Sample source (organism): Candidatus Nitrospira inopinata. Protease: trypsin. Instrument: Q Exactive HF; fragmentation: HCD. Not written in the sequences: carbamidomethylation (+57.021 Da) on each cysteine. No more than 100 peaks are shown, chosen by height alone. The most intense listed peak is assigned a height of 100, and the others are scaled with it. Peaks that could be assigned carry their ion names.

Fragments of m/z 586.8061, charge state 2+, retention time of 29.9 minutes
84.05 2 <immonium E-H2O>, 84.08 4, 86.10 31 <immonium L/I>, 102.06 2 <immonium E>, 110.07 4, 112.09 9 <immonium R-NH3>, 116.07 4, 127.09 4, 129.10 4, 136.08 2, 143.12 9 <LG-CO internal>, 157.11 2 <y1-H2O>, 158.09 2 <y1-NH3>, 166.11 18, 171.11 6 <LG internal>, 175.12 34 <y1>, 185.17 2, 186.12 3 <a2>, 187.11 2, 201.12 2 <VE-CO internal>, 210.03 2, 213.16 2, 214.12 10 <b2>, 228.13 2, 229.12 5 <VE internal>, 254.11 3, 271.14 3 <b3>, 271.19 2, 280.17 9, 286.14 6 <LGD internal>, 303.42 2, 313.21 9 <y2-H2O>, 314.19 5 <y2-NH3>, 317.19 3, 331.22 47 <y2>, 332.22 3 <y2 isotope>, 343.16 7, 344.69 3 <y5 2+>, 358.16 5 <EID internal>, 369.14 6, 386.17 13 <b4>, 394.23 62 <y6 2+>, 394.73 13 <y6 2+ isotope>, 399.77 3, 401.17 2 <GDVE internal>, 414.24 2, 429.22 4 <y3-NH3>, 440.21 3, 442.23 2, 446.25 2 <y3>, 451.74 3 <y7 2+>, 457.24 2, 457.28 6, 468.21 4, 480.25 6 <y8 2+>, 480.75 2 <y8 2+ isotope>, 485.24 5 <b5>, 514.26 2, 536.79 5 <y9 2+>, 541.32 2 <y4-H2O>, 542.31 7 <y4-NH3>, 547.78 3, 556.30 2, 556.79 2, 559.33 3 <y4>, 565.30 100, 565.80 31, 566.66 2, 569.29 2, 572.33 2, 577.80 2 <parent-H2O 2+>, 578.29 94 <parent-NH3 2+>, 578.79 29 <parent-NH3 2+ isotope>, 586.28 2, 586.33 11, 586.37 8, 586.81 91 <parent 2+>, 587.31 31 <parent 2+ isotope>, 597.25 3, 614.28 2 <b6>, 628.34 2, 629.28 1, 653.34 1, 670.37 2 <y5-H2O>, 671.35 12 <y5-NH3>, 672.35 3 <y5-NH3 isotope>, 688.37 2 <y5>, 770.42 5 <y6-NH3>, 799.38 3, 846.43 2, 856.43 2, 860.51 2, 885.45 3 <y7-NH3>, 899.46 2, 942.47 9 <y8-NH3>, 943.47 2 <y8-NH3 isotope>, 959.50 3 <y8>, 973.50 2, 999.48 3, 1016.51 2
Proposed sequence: [Carbamyl]-GLGDVEIDRR
Reliability: moderate, 75%
Other contenders: none
Observed mass: 1171.598 Da